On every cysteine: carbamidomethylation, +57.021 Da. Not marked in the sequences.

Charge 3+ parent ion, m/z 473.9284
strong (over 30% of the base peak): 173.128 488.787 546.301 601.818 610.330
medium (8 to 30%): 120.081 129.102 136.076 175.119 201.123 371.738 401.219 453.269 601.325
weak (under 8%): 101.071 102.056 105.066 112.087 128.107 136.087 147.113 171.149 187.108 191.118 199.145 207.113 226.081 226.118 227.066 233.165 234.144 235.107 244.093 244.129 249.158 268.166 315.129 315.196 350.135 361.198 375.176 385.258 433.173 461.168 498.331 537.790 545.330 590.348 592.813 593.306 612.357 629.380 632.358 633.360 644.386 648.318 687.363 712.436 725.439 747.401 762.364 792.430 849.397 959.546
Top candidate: SIQDAYINAIRR
Posterior probability: 0.99
PTMs: none
Calculated mass: 1418.7630 Da
Mass error: +0.3 ppm
Matched intensity: 78%
Cleavages seen: 7 of 11
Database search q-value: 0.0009
Measured neutral mass: 1418.763 Da
Interpreted peaks:
- 101.071: imm Q
- 112.087: imm R-NH3
- 136.076: imm Y
- 173.128: a2
- 175.119: y1
- 201.123: b2
- 207.113: internal AY-CO
- 235.107: internal AY
- 244.093: internal QD
- 315.129: internal QDA
- 315.196: y5++
- 350.135: internal DAY
- 371.738: y6++
- 453.269: y7++
- 488.787: y8++
- 537.790: y9-NH3++
- 546.301: y9++
- 601.325: y10-H2O++
- 601.818: y10-NH3++
- 610.330: y10++
- 612.357: y5-NH3
- 629.380: y5
- 725.439: y6-NH3
- 959.546: y8-NH3

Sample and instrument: Proteolysis was carried out with trypsin. Spectra from Q Exactive HF.